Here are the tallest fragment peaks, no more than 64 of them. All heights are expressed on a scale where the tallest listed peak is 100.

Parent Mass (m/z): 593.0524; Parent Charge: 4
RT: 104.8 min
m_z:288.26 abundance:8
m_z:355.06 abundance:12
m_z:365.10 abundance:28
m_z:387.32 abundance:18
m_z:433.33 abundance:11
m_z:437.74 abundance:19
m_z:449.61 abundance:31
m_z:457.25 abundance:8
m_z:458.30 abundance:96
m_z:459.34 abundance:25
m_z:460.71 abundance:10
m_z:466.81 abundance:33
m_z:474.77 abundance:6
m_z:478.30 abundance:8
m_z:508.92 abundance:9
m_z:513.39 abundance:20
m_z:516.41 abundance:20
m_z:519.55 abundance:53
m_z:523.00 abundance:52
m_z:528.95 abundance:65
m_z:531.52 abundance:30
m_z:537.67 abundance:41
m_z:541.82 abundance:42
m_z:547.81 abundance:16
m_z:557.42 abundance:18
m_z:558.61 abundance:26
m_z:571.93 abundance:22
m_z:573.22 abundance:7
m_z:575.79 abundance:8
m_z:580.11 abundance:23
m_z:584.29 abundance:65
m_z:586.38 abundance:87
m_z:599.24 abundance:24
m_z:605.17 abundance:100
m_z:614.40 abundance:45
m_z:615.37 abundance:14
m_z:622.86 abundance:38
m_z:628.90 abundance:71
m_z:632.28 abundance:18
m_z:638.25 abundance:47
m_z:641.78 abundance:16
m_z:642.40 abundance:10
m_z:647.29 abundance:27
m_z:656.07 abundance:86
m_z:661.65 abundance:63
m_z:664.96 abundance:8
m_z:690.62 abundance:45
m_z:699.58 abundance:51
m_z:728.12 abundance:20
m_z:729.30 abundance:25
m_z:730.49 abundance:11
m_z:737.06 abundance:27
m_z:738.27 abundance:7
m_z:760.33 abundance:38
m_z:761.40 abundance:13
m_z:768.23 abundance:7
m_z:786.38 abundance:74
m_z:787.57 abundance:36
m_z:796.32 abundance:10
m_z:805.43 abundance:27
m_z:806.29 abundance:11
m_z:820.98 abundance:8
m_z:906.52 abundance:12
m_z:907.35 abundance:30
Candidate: (tmt)-DGSTAVHFEHSWGDGVAVLR
Estimated confidence: 99%
Modifications: a TMT 6/10/11-plex tag on the N-terminus
Theoretical neutral mass: 2368.1763 Da
Intensity explained: 48%
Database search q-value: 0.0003
Source protein: Carnitine O-palmitoyltransferase 2, mitochondrial (CPT2, P23786)
Location: 363-382
Observed mass: 2368.180 Da
Order not fixed by the main ion series: D1-V6, E9-H10, L19-R20
Annotated peaks: 288.26 -> y2, 387.32 -> y3, 458.30 -> y4, 557.42 -> y5, 614.40 -> y6, 729.30 -> y7, 786.38 -> y8, 737.06 -> y13 2+, 805.43 -> y14 2+, 760.33 -> b6, 523.00 -> b8 2+, 656.07 -> b10 2+, 437.74 -> b10 3+, 699.58 -> b11 2+, 466.81 -> b11 3+, 820.98 -> b13 2+, 547.81 -> b13 3+, 907.35 -> b15 2+, 605.17 -> b15 3+, 638.25 -> b16 3+, 768.23 -> y8-H2O, 573.22 -> b4-NH3, 459.34 -> y4 M+1, 615.37 -> y6 M+1, 730.49 -> y7 M+1, 761.40 -> b6 M+1, 787.57 -> y8 M+1

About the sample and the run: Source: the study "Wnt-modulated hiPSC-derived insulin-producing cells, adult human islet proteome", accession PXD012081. Sampled organism(s): Homo sapiens. The proteins were cleaved with trypsin. The instrument was Orbitrap Fusion, and the fragmentation method was CID. Fragment tolerance: 0.5 m/z.